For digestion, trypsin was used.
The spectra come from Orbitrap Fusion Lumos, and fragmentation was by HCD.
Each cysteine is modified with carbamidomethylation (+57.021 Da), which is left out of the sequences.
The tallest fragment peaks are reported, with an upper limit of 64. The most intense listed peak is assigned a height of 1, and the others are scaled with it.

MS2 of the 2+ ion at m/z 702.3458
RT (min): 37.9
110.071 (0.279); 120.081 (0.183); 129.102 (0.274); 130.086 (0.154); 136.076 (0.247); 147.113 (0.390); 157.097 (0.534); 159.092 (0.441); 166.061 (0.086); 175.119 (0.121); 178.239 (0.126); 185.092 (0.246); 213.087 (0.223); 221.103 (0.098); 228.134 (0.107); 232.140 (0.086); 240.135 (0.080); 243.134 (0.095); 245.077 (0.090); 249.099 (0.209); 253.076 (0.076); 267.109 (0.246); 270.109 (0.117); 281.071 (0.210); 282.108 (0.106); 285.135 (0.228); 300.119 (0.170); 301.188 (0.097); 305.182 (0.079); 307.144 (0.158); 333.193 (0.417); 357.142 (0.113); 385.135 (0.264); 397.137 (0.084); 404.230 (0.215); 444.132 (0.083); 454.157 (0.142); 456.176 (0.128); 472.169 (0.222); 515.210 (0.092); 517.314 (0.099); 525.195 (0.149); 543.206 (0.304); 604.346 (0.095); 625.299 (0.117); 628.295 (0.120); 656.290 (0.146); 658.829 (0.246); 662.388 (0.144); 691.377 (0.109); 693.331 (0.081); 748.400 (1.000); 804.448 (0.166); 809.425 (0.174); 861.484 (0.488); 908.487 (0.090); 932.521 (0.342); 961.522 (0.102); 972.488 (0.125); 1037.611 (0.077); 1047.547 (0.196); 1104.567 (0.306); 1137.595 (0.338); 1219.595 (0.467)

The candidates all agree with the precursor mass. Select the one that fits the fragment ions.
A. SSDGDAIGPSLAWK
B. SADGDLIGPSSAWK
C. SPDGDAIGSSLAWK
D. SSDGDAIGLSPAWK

Answer: C
Matches (b and y ions) = 6 for A, 4 for B, 19 for C and 4 for D.

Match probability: 0.99
Fragment matches: 129.10 y1-H2O; 130.09 y1-NH3; 147.11 y1; 157.10 a2; 159.09 imm. W; 185.09 b2; 213.09 int. PD; 270.11 int. PDG; 282.11 b3-H2O; 300.12 b3; 333.19 y2; 357.14 b4; 385.14 int. PDGD; 404.23 y3; 454.16 b5-H2O; 456.18 int. PDGDA; 472.17 b5; 515.21 a6; 517.31 y4; 525.20 b6-H2O; 543.21 b6; 604.35 y5; 628.30 a7; 656.29 b7; 658.83 y13++; 691.38 y6; 748.40 y7; 861.48 y8; 932.52 y9; 1047.55 y10; 1104.57 y11; 1219.60 y12